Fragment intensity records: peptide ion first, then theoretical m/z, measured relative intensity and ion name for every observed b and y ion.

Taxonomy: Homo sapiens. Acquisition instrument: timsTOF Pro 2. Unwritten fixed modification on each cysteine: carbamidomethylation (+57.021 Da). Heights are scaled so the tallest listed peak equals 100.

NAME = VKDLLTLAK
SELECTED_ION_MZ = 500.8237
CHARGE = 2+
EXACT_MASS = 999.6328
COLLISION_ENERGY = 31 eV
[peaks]
218.150|12 "y2"
343.198|55 "b3"
456.282|53 "b4"
545.366|62 "y5"
658.450|26 "y6"
670.413|73 "b6"
773.477|100 "y7"
783.497|49 "b7"
//

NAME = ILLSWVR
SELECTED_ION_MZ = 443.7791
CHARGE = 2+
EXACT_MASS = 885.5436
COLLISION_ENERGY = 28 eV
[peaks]
274.187|43 "y2"
460.267|35 "y3"
547.299|27 "y4"
660.383|100 "y5"
773.467|15 "y6"
//

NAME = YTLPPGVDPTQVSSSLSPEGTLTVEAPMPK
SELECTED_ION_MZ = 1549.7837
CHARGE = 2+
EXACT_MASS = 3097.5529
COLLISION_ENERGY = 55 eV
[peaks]
472.259|100 "y4"
543.296|58 "y5"
672.339|39 "y6"
843.425|56 "b8"
1369.703|36 "y13"
1456.735|38 "y14"
1656.851|72 "y16"
//

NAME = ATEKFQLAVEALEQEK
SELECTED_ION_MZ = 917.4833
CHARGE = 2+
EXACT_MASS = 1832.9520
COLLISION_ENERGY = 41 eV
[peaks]
302.135|91 "b3"
430.230|16 "b4"
533.257|35 "y4"
646.341|43 "y5"
717.378|32 "y6"
818.441|30 "b7"
988.546|100 "b9"
1016.526|39 "y9"
1257.668|33 "y11"
1404.737|32 "y12"
//

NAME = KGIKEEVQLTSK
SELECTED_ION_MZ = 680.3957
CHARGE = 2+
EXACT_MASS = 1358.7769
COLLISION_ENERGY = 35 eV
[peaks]
234.145|25 "y2"
299.208|71 "b3"
335.193|19 "y3"
427.303|21 "b4"
448.277|46 "y4"
556.345|22 "b5"
576.335|10 "y5"
675.404|18 "y6"
685.388|9 "b6"
784.456|39 "b7"
804.446|21 "y7"
912.515|18 "b8"
933.489|10 "y8"
1025.599|30 "b9"
1061.584|100 "y9"
1126.647|23 "b10"
1213.679|11 "b11"
1231.689|9 "y11"
//

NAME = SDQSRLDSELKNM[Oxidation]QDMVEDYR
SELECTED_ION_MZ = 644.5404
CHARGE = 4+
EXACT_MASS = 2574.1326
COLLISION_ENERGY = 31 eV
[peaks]
338.182|21 "y2"
341.164|35 "y5(2+)"
453.209|19 "y3"
464.197|42 "y7(2+)"
582.252|100 "y4"
681.320|85 "y5"
687.342|52 "b6"
889.401|77 "b8"
//

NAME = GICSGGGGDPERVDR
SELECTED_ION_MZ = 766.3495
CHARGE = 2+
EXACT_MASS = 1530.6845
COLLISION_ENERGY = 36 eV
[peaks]
331.143|48 "b3"
418.175|94 "b4"
545.315|58 "y4"
761.288|100 "b9"
771.411|58 "y6"
987.384|33 "b11"
1357.580|42 "b14"
//

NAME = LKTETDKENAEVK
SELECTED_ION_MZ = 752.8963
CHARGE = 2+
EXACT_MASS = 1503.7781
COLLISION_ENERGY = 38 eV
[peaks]
246.181|39 "y2"
343.234|61 "b3"
375.224|92 "y3"
472.277|73 "b4"
560.304|100 "y5"
573.324|71 "b5"
688.351|28 "b6"
689.346|64 "y6"
817.441|33 "y7"
932.468|73 "y8"
945.489|32 "b8"
1033.516|36 "y9"
1059.532|8 "b9"
1130.569|17 "b10"
1162.559|8 "y10"
1259.611|53 "b11"
1263.606|23 "y11"
1358.680|33 "b12"
//

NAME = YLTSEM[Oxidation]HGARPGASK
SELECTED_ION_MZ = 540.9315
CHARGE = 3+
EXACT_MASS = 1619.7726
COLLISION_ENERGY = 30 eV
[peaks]
277.155|33 "b2"
440.741|64 "y9(2+)"
459.256|68 "y5"
514.259|11 "y10(2+)"
622.296|100 "y12(2+)"
672.820|60 "y13(2+)"
686.394|26 "y7"
743.416|25 "y8"
880.475|11 "y9"
1243.585|82 "y12"
//

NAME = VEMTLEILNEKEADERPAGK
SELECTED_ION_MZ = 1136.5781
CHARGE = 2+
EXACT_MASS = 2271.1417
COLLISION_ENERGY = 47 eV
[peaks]
372.224|83 "y4"
528.325|64 "y5"
657.368|55 "y6"
703.333|100 "b6"
972.474|57 "y9"
1100.569|26 "y10"
1300.682|55 "b11"
//

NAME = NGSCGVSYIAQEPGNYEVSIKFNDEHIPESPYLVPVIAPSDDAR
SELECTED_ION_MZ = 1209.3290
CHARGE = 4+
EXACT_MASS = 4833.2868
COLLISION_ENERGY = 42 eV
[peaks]
476.156|62 "b5"
520.772|93 "y10(2+)"
570.306|100 "y11(2+)"
575.224|26 "b6"
660.295|25 "y6"
662.256|30 "b7"
825.320|52 "b8"
844.416|14 "y8"
938.404|11 "b9"
943.484|27 "y9"
1040.537|24 "y10"
1137.499|41 "b11"
1291.132|26 "y23(2+)"
1355.180|24 "y24(2+)"
//

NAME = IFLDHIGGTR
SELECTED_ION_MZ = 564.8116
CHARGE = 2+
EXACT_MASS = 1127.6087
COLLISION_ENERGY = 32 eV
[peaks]
261.160|100 "b2"
390.210|78 "y4"
503.294|28 "y5"
640.353|70 "y6"
755.379|78 "y7"
868.464|62 "y8"
1015.532|35 "y9"
//

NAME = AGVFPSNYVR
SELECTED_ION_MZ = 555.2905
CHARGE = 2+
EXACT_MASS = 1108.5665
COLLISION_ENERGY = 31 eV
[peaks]
551.294|52 "y4"
638.326|88 "y5"
735.378|100 "y6"
882.447|62 "y7"
1038.537|98 "y9"
//